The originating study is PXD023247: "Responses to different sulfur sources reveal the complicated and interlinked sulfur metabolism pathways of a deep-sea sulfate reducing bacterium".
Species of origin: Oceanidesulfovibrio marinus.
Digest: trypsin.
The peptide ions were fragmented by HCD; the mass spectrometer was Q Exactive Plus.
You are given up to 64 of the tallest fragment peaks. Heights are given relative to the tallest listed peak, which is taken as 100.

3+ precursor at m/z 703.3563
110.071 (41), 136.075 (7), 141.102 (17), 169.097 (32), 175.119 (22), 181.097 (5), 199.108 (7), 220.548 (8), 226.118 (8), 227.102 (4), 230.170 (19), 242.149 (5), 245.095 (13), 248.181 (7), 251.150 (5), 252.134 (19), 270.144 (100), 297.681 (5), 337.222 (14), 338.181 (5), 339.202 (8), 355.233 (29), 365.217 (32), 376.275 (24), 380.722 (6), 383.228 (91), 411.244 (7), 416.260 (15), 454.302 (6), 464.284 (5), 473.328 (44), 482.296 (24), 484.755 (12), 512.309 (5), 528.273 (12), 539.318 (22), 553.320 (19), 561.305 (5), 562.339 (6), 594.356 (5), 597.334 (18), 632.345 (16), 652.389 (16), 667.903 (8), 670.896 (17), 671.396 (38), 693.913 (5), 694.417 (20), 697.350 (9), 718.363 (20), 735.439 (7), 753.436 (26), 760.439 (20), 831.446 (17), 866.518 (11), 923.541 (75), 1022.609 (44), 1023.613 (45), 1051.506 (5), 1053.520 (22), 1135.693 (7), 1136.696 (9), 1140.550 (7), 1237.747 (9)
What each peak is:
- H immonium, 110.071
- y(1)+, 175.119
- tag ion, 230.170
- b(6)++, 484.755
- b(7)++, 528.273
- y(5)+, 597.334
- precursor-H2O+++, 697.350
- b(4)+, 718.363
- b(5)+, 831.446
- y(9)+, 1053.520
- y(10)+, 1140.550
Putative peptide: [+229.1629]-MEIN[+0.9840]LHSPETEPPVER (prob. 0.55)
Observed mass: 2107.047 Da